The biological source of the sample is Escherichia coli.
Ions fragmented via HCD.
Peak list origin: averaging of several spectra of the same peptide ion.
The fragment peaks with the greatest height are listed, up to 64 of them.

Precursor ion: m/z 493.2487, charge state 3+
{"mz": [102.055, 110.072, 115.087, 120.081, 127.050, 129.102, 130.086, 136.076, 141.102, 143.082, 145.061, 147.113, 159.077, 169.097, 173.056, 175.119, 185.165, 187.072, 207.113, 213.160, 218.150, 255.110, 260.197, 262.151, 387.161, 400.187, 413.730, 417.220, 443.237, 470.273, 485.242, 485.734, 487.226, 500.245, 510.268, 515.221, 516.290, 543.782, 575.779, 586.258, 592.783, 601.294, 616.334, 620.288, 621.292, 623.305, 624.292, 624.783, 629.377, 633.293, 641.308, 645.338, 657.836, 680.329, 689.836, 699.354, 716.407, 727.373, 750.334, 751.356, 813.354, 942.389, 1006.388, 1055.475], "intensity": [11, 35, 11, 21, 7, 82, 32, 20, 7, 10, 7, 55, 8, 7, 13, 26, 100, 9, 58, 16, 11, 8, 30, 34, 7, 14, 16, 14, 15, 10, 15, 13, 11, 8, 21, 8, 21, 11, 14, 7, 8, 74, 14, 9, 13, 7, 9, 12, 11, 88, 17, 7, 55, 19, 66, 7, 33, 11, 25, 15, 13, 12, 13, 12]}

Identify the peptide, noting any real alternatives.
1. VIDRDQAGSM[Oxidation]ELK (0.99)

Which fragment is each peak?
102.055 immonium E, 129.102 y1-H2O, 130.086 y1-NH3, 147.113 y1, 185.165 a2, 213.160 b2, 260.197 y2, 387.161 int. DRD, 500.245 int. IDRD, 515.221 int. DRDQ, 543.782 y10-CH4SO²⁺, 575.779 y10²⁺, 601.294 y11-CH4SO²⁺, 616.334 y6-CH4SO, 623.305 y5, 624.292 y11-H2O²⁺, 624.783 y11-NH3²⁺, 633.293 y11²⁺, 657.836 y12-CH4SO²⁺, 680.329 y6, 689.836 y12²⁺, 727.373 b6

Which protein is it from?
Sulfate adenylyltransferase subunit 2 (cysD, P21156), residues 284 to 296.

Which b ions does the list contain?
b2 and b6.

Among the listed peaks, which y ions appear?
y1, y2, y5, y6, y10, y11 and y12.

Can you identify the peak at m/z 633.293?
Identity of m/z 633.293: y11²⁺ - the last 11 residues (DRDQAGSMELK), charge 2+.